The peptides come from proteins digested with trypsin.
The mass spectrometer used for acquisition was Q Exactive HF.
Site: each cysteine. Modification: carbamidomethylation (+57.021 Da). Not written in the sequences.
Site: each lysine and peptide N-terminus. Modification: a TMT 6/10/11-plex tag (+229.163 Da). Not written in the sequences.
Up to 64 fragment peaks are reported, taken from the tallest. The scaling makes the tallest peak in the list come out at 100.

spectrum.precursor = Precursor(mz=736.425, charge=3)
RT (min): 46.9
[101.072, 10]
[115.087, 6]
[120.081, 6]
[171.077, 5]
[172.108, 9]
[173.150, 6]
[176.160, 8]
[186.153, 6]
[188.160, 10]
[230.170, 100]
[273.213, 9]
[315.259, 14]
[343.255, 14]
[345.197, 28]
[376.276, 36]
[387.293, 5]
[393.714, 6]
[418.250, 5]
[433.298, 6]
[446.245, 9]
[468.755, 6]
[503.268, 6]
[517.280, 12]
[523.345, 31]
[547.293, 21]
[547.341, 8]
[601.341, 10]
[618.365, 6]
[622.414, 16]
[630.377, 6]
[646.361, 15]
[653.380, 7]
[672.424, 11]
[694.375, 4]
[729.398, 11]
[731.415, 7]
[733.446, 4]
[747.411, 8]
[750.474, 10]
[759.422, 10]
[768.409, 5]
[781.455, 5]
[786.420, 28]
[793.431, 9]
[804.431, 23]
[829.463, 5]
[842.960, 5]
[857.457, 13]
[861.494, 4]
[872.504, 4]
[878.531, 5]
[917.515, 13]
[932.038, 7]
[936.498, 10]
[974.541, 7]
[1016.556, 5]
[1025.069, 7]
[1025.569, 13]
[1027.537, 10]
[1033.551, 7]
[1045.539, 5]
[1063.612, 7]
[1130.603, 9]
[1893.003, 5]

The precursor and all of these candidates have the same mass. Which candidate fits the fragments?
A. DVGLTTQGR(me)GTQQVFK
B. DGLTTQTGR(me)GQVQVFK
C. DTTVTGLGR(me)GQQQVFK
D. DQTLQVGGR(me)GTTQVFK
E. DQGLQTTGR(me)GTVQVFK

C, that is, DTTVTGLGR(me)GQQQVFK.

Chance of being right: 90%
Fragment assignments: y1 376.276, y2 523.345, y3 622.414, y4 750.474, y5 878.531, y7 1063.612, y12 2+ 781.455, y15 2+ 932.038, b1 345.197, b2 446.245, b3 547.293, b4 646.361, b5 747.411, b6 804.431, b7 917.515, b8 974.541, b10 2+ 601.341, b12 2+ 729.398, b13 2+ 793.431, b14 2+ 842.960, y4-NH3 733.446, y14-H2O 2+ 872.504, b6-H2O 786.420, a2 418.250, a4 618.365, immonium Q 101.072, immonium F 120.081, tag ion 230.170